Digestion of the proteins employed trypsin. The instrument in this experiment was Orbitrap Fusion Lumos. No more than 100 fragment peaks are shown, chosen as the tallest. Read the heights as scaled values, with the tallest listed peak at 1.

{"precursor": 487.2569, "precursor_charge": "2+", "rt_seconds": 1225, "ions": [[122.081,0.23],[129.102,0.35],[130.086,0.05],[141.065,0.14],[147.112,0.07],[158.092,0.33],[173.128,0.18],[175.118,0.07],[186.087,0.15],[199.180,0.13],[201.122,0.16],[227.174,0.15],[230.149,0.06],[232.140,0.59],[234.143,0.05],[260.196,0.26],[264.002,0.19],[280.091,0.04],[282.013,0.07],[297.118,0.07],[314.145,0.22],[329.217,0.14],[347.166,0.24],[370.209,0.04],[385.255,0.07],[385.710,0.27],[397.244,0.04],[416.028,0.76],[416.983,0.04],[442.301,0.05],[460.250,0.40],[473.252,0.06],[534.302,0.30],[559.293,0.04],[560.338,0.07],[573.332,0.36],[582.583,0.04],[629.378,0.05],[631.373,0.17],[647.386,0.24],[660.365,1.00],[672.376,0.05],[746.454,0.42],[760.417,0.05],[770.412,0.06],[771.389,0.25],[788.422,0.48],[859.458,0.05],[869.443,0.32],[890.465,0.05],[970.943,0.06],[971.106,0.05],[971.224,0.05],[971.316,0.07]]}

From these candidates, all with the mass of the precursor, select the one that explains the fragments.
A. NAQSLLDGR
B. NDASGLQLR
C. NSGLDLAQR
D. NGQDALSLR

Choose A, NAQSLLDGR. Matched fragment ions of the b and y series: 10 for A, 2 for B, 2 for C and 2 for D.

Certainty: very strong, 99%
Peak labels: y1 (175.118), y2 (232.140), y3 (347.166), y4 (460.250), y5 (573.332), y6 (660.365), y7 (788.422), y8 (859.458), b2 (186.087), b3 (314.145), y7-18 (770.412), y7-17 (771.389), y7-18^2 (385.710), b3-17 (297.118), a2 (158.092), int. SL-28 (173.128), int. LL-28 (199.180), int. SL (201.122), int. LL (227.174)